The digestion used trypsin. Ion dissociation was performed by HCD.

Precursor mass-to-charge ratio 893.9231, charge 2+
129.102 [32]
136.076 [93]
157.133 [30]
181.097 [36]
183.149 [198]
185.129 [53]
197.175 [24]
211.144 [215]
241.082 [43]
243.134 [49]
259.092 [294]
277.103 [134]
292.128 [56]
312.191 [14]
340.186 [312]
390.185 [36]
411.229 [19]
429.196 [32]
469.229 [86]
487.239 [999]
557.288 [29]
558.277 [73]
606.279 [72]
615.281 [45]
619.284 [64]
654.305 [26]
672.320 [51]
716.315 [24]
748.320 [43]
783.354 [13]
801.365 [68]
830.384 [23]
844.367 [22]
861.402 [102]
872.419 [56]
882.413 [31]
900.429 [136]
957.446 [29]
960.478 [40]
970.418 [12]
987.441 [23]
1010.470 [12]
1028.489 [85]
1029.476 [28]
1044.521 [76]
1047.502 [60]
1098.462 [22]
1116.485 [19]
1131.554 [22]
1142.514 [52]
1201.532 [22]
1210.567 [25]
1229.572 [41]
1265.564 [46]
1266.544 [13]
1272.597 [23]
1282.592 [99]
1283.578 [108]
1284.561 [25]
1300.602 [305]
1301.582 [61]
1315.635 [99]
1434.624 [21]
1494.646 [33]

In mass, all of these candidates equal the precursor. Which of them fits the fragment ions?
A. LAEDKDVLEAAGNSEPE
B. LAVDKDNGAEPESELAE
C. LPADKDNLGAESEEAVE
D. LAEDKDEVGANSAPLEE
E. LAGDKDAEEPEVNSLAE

The peptide is LAEDKDEVGANSAPLEE (D).

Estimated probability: 99%
Peak assignments: 157.13 -> a2 | 183.15 -> internal-PL-28 | 185.13 -> b2 | 211.14 -> internal-PL | 243.13 -> internal-LE | 259.09 -> y2-18 | 277.10 -> y2 | 340.19 -> internal-PLE | 390.19 -> y3 | 429.20 -> b4 | 469.23 -> y4-18 | 487.24 -> y4 | 557.29 -> b5 | 558.28 -> y5 | 606.28 -> b12-18(2+) | 615.28 -> b12(2+) | 654.31 -> b6-18 | 672.32 -> b6 | 783.35 -> b7-18 | 801.37 -> b7 | 830.38 -> y8 | 882.41 -> b8-18 | 900.43 -> b8 | 957.45 -> b9 | 1010.47 -> b10-18 | 1028.49 -> b10 | 1142.51 -> b11 | 1229.57 -> b12 | 1272.60 -> a13 | 1282.59 -> b13-18 | 1283.58 -> b13-17 | 1300.60 -> b13